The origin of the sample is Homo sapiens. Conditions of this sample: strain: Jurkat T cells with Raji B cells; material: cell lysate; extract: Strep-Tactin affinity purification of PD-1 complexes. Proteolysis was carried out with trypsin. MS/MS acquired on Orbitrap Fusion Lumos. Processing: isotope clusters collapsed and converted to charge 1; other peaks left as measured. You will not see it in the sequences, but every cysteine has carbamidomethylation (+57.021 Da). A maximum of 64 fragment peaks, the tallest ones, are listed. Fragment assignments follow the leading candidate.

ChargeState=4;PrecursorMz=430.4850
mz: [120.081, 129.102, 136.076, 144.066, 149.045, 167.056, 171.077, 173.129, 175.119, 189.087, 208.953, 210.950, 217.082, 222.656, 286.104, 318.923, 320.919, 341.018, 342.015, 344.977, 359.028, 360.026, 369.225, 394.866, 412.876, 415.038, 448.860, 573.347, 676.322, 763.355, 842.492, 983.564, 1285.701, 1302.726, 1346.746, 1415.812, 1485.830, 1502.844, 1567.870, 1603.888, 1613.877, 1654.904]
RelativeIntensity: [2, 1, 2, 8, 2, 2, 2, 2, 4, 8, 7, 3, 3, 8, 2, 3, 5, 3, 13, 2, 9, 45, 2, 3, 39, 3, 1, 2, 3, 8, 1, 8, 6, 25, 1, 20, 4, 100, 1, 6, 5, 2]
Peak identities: y1 = 175.119, y3 2+ = 222.656, y4 = 573.347, y8 = 983.564, y10 = 1302.726, y11 = 1415.812, y12 = 1502.844, y13 = 1603.888, b2 = 217.082, y10-NH3 = 1285.701, y12-NH3 = 1485.830, b3-H2O = 286.104, a2 = 189.087, Imm-Y = 136.076
Peptide candidates:
1. DTSLYRPALEELRR (almost certain, 99%)
Molecular formula: C74H123N23O24
Monoisotopic mass: 1717.9111 Da
Mass error: -0.1 ppm
Share of listed intensity explained: 53%
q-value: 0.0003
Source protein: 26S proteasome non-ATPase regulatory subunit 2 (PSMD2, Q13200)
Residues: 67-80
Organism: Homo sapiens